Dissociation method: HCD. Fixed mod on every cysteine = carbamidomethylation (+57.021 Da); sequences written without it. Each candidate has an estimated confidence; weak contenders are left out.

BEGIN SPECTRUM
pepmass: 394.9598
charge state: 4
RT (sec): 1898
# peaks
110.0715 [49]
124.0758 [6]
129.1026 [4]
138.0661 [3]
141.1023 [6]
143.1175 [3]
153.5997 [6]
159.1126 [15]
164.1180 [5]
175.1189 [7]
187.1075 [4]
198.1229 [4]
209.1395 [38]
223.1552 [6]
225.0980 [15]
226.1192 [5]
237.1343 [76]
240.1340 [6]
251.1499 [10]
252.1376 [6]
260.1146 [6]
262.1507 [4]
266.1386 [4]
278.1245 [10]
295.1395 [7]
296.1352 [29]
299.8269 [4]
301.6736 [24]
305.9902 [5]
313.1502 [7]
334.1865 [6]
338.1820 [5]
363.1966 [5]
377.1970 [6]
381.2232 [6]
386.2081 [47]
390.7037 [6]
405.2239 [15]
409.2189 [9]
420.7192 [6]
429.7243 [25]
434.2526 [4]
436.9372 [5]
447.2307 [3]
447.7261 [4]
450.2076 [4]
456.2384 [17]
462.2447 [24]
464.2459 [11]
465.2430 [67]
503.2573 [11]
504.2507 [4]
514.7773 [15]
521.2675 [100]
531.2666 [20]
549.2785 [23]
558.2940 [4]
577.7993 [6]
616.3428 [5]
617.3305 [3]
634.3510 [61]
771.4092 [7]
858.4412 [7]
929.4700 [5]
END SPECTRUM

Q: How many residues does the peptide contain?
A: Residues: 16.

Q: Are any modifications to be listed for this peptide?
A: No.

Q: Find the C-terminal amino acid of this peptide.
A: It is arginine (R).

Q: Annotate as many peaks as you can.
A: 175.1189 is y1, 262.1507 is y2, 363.1966 is y3, 464.2459 is y4, 521.2675 is y5, 634.3510 is y6, 771.4092 is y7, 386.2081 is y7^2, 858.4412 is y8, 429.7243 is y8^2, 929.4700 is y9, 465.2430 is y9^2, 514.7773 is y10^2, 558.2940 is y11^2, 237.1343 is b2, 334.1865 is b3, 405.2239 is b4, 462.2447 is b5, 549.2785 is b6, 503.2573 is y5-H2O, 616.3428 is y6-H2O, 617.3305 is y6-NH3, 420.7192 is y8-H2O^2, 456.2384 is y9-H2O^2, 577.7993 is y12-H2O^2, 531.2666 is b6-H2O, 266.1386 is b6-H2O^2, 209.1395 is a2, 434.2526 is a5, 390.7037 is p-NH3^4, 159.1126 is internal SV-CO, 187.1075 is internal SV, 223.1552 is internal HL-CO, 225.0980 is internal SH, 226.1192 is internal PAG, 251.1499 is internal HL, 278.1245 is internal ASH-H2O, 296.1352 is internal ASH, 313.1502 is internal PAGS, 338.1820 is internal SHL, 409.2189 is internal ASHL, 110.0715 is imm. H

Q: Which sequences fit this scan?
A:
1. HVPAGSVASHLGTTSR | 99%

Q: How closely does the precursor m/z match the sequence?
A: -1.0 ppm, based on a calculated m/z of 394.9602.

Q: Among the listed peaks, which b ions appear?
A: b2, b3, b4, b5 and b6.

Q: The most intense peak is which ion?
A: For m/z 521.2675, the assignment is y5: the last 5 residues (GTTSR), charge 1+.

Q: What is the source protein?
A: Tumor necrosis factor ligand superfamily member 8 (TNFSF8, P32971), residues 21 to 36.